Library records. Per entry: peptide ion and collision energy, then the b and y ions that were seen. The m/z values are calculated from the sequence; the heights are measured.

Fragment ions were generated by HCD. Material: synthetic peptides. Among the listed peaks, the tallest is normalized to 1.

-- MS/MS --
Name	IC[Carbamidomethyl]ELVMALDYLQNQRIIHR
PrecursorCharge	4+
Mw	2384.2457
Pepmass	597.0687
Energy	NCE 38
Mass intensity ion
175.12 0.372 y1
274.12 0.116 b2
312.18 0.045 y2
403.16 0.416 b3
425.26 0.035 y3
468.78 0.062 y7^2
516.25 0.130 b4
532.81 0.244 y8^2
589.35 0.341 y9^2
615.32 0.163 b5
670.88 0.746 y10^2
728.39 1.000 y11^2
746.36 0.090 b6
784.94 0.299 y12^2
817.39 0.048 b7
820.46 0.238 y13^2
885.98 0.070 y14^2

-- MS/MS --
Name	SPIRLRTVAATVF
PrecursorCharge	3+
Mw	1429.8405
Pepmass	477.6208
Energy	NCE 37
Mass intensity ion
166.09 1.000 y1
185.09 0.038 b2
265.15 0.048 y2
298.18 0.011 b3
362.23 0.036 b6^2
412.76 0.026 b7^2
454.28 0.051 b4
462.29 0.050 b8^2
489.29 0.072 y9^2
497.81 0.225 b9^2
533.33 0.365 b10^2
567.34 0.015 y10^2
567.36 0.015 b5
583.85 0.684 b11^2
633.39 0.070 b12^2
824.51 0.014 b7
977.58 0.056 y9
1166.70 0.014 b11

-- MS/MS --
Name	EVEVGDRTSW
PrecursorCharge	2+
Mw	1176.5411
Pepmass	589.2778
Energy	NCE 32
Mass intensity ion
205.10 0.130 y1
229.12 0.175 b2
292.13 0.050 y2
358.16 0.100 b3
410.70 0.017 y7^2
549.28 0.112 y4
664.30 0.086 y5
721.33 1.000 y6
785.38 0.011 b7
820.39 0.427 y7
949.44 0.474 y8
973.46 0.033 b9

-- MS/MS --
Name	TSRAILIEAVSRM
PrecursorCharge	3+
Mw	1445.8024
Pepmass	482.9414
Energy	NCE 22
Mass intensity ion
150.06 0.141 y1
246.63 0.082 y4^2
265.16 0.038 b5^2
282.15 0.136 y5^2
306.16 0.059 y2
321.70 0.165 b6^2
346.67 0.095 y6^2
378.24 0.163 b7^2
393.19 0.525 y3
403.22 0.139 y7^2
442.76 0.309 b8^2
459.76 0.015 y8^2
478.28 0.186 b9^2
492.26 0.561 y4
527.82 0.029 b10^2
529.31 0.125 b5
563.30 0.771 y5
642.39 1.000 b6
649.38 0.086 b12^2
692.34 0.821 y6
755.48 0.396 b7
805.42 0.097 y7
884.52 0.178 b8
955.56 0.097 b9

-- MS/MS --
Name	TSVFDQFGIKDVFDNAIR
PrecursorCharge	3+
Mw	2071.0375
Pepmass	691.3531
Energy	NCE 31
Mass intensity ion
175.12 0.205 y1
189.09 0.283 b2
473.28 0.171 y4
539.29 0.110 y9^2
588.31 0.088 y5
624.34 0.081 y11^2
697.88 0.162 y12^2
735.38 0.154 y6
761.90 0.153 y13^2
819.42 0.342 y14^2
834.45 0.065 y7
892.95 1.000 y15^2
942.49 0.531 y16^2
949.47 0.185 b17^2
949.47 0.185 y8
986.00 0.171 y17^2
1077.57 0.109 y9
1247.67 0.062 y11

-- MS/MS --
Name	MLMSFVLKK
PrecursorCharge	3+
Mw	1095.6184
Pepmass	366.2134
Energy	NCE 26
Mass intensity ion
147.11 0.249 y1
245.13 0.258 b2
275.21 0.149 y2
317.72 0.061 y5^2
361.23 0.110 y6^2
388.29 0.304 y3
426.75 0.510 y7^2
483.30 0.164 y8^2
487.36 0.196 y4
634.43 0.272 y5
721.46 1.000 y6
852.50 0.199 y7

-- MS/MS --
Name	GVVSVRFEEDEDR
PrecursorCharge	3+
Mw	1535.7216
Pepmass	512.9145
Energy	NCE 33
Mass intensity ion
157.10 0.115 b2
175.12 0.135 y1
256.17 0.026 b3
290.15 0.093 y2
343.20 0.008 b4
419.19 0.121 y3
534.22 0.038 y4
548.24 0.035 y8^2
597.77 0.130 y9^2
641.29 0.833 y10^2
663.26 0.042 y5
681.81 0.061 b12^2
690.82 1.000 y11^2
792.30 0.022 y6
939.37 0.045 y7

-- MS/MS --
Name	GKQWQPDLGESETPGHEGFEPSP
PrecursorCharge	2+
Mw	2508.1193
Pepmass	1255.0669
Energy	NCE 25
Mass intensity ion
300.16 0.320 y3
500.26 0.204 b4
628.32 0.721 b5
840.40 0.253 b7
953.48 0.165 b8
1040.97 0.273 b19^2
1053.46 0.445 y10
1105.49 1.000 b20^2
1139.55 0.166 b10
1154.51 0.145 y11
1197.54 0.638 b22^2
1226.58 0.162 b11
1355.62 0.122 b12
1370.59 0.101 y13
1456.67 0.190 b13
1556.65 0.150 y15
1669.73 0.158 y16
1881.81 0.603 y18

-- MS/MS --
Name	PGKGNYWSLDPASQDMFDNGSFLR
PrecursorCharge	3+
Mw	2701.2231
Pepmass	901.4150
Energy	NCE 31
Mass intensity ion
175.12 0.700 y1
283.18 0.144 b3
288.20 0.158 y2
454.24 0.225 b5
579.32 0.401 y5
617.30 0.292 b6
687.33 0.196 b13^2
693.37 0.795 y6
803.38 0.247 b7
808.39 0.800 y7
890.42 0.214 b8
955.46 1.000 y8
1003.50 0.210 b9
1086.50 0.838 y9
1118.53 0.962 b10
1201.53 0.984 y10
1215.58 0.146 b11
1329.59 0.199 y11
1416.62 0.228 y12

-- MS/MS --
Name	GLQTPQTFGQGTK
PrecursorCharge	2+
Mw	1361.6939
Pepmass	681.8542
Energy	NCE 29
Mass intensity ion
147.11 0.050 y1
171.11 0.184 b2
248.16 0.013 y2
299.17 0.254 b3
305.18 0.064 y3
400.22 0.259 b4
433.24 0.019 y4
482.25 0.314 y9^2
490.26 0.134 y5
497.27 0.010 b5
532.77 0.077 y10^2
596.80 0.042 y11^2
625.33 0.017 b6
637.33 0.088 y6
738.38 0.130 y7
866.44 0.082 y8
963.49 1.000 y9
1064.54 0.326 y10
1192.60 0.033 y11